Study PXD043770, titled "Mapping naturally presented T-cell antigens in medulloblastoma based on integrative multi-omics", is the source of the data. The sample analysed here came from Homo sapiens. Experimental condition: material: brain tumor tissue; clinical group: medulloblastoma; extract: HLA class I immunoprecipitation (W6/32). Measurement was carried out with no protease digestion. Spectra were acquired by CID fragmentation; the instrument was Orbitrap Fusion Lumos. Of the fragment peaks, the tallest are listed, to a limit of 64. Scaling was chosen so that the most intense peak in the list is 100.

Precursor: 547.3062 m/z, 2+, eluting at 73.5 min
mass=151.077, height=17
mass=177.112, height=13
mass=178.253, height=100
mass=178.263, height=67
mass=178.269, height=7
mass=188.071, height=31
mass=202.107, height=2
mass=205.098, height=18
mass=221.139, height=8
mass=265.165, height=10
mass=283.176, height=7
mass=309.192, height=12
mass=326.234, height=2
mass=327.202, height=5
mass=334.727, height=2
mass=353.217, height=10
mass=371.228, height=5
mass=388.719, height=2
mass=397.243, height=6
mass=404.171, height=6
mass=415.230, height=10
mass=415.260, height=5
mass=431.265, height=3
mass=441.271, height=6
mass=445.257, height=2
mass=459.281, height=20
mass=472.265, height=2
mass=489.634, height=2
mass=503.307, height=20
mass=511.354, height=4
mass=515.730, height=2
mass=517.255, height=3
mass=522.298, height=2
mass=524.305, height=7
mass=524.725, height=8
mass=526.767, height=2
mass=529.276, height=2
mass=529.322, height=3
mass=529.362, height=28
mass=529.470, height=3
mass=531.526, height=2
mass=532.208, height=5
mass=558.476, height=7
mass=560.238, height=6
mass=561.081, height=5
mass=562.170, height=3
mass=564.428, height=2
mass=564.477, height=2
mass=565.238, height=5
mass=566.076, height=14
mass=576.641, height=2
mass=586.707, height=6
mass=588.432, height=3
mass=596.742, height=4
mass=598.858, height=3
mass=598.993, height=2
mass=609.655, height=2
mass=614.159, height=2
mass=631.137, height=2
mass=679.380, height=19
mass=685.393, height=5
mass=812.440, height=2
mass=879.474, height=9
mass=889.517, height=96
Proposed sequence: LTIDHVPIW [90%]
Elemental formula: C53H80N12O13
Error: +1.0 ppm
Intensity explained: 23%
Backbone bonds with an ion: 4 of 8
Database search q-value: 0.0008
From protein: F-box DNA helicase 1 (FBH1, Q8NFZ0)
Protein positions: 571-579
Annotation: y1 205.098, b7++ 388.719, y3 415.230, b8++ 445.257, b6 679.380, y7 879.474, b8 889.517